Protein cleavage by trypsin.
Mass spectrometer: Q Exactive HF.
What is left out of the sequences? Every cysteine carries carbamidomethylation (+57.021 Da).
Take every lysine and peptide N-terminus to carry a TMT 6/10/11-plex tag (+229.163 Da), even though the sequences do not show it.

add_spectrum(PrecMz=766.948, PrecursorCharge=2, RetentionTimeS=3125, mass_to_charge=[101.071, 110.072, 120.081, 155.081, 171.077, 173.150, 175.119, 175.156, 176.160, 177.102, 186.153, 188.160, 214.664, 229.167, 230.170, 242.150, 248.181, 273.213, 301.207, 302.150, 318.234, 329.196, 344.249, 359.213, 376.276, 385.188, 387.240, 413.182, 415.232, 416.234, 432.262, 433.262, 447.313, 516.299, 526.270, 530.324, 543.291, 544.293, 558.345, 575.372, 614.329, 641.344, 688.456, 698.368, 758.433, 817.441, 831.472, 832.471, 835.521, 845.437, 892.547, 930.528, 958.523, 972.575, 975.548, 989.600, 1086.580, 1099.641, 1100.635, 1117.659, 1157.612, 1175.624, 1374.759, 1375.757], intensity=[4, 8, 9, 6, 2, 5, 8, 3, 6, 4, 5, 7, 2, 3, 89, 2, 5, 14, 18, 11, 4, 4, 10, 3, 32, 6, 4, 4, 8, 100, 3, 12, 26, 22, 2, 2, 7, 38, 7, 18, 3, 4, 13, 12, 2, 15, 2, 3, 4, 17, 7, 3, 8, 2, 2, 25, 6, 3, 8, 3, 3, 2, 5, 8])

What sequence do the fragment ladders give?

The precursor ion at m/z 766.948 carries charge 2+, so its neutral mass is 1531.881 Da.

y ions: C-terminus first, starting mass water plus a proton (19.018):
y1 376.276: +357.258 = K(+229.16)
y2 447.313: +71.037 = A
y3 575.372: +128.059 = Q
y4 688.456: +113.084 = L/I
y5 835.521: +147.065 = F
y6 892.547: +57.026 = G
y7 989.600: +97.053 = P
y8 1117.659: +128.059 = Q
Beyond the last y ion, up to the whole peptide (MH+): 415.23 = a gap, perhaps W, or A + D, or E + G, after taking off the terminal +229.16

The b series is read from the N-terminus and starts from a proton (1.007):
b1 301.207: +300.200 = A with the terminal +229.16
b2 416.234: +115.027 = D
b3 544.293: +128.059 = Q
b4 641.344: +97.051 = P
b5 698.368: +57.024 = G
b6 845.437: +147.069 = F
b7 958.523: +113.086 = L/I
b8 1086.580: +128.057 = Q
b9 1157.612: +71.032 = A
From the last b ion to the whole peptide (MH+ - H2O): 357.27 = K(+229.16)

Answer: the peptide is ADQPGFLQAK, with calculated mass 1531.876 Da. Caveat: nothing in these steps tells L from I.

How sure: 99%
Peak identities: 376.28 is y1 +K, 447.31 is y2 +A, 575.37 is y3 +Q, 688.46 is y4 +L, 835.52 is y5 +F, 892.55 is y6 +G, 989.60 is y7 +P, 1117.66 is y8 +Q, 301.21 is b1 +A, 416.23 is b2 +D, 544.29 is b3 +Q, 641.34 is b4 +P, 698.37 is b5 +G, 845.44 is b6 +F, 958.52 is b7 +L, 1086.58 is b8 +Q, 1157.61 is b9 +A, 558.35 is y3-NH3, 972.58 is y7-NH3, 1100.64 is y8-NH3, 273.21 is a1, 516.30 is a3, 817.44 is a6, 930.53 is a7, 758.43 is parent-NH3²⁺, 155.08 is int PG, 242.15 is int LQ, 302.15 is int PGF, 415.23 is int PGFL, 543.29 is int PGFLQ, 614.33 is int PGFLQA, 101.07 is imm. Q, 120.08 is imm. F, 230.17 is cleaved tag